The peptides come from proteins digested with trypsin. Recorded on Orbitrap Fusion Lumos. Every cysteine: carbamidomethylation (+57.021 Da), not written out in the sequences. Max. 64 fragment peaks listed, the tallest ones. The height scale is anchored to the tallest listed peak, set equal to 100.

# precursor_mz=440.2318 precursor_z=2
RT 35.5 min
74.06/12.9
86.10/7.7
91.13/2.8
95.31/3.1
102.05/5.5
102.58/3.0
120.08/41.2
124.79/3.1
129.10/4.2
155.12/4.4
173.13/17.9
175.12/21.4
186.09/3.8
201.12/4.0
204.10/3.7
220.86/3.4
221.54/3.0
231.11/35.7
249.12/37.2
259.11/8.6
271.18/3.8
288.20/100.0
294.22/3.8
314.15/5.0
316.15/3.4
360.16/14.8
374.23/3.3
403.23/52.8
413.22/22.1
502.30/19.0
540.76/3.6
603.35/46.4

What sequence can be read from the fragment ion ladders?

The precursor m/z of 440.2318 at charge 2+ translates to a neutral mass of 878.449 Da.

Series: y; read from: C-terminus; start: water plus a proton (19.018):
y1 175.12: +156.10 = R
y2 288.20: +113.08 = L/I
y3 403.23: +115.03 = D
y4 502.30: +99.07 = V
y5 603.35: +101.05 = T
Step from the final y ion to the whole peptide (MH+): 276.11 = perhaps E + F (order unknown)

Result: [276.11]TVDLR, incomplete where a mass is shown. Any L could be I.

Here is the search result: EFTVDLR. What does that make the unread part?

Gap 276.11 -> EF (276.111)
Whole peptide: calculated 878.450 Da, measured 878.449.

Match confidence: 99%
Matched peaks: y(1) 175.12 | y(2) 288.20 | y(3) 403.23 | y(4) 502.30 | y(5) 603.35 | y(2)-NH3 271.18 | b(2)-H2O 259.11 | b(3)-H2O 360.16 | a(1) 102.05 | a(2) 249.12 | int. TV-CO 173.13 | int. TV 201.12 | int. TVD 316.15 | imm. T 74.06 | imm. L/I 86.10 | imm. F 120.08